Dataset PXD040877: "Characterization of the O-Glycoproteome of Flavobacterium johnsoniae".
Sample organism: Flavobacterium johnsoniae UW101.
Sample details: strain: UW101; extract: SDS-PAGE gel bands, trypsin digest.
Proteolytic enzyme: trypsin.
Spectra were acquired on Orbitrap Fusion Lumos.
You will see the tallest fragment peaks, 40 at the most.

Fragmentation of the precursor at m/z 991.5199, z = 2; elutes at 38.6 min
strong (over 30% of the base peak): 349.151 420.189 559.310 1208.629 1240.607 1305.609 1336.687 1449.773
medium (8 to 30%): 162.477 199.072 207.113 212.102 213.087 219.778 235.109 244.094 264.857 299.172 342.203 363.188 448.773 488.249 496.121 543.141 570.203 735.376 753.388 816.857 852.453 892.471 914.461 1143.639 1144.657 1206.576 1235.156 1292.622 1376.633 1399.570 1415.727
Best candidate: SFNAILQDIQVH[+57.0215]PVTDK - 0.90
Modified residues: carbamidomethylation on H12
Calculated monoisotopic mass: 1981.0269 Da
Mass error: -0.8 ppm
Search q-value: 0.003
Order not fixed by the main ion series: S1-F2, D8-Q10, P13-V14, T15-K17
Marked peaks: 363.19 = y3, 559.31 = y5, 753.39 = y6, 852.45 = y7, 1208.63 = y10, 1336.69 = y11, 1449.77 = y12, 235.11 = b2, 349.15 = b3, 420.19 = b4, 735.38 = y6-H2O, 207.11 = a2, 244.09 = internal QD, 299.17 = internal NAI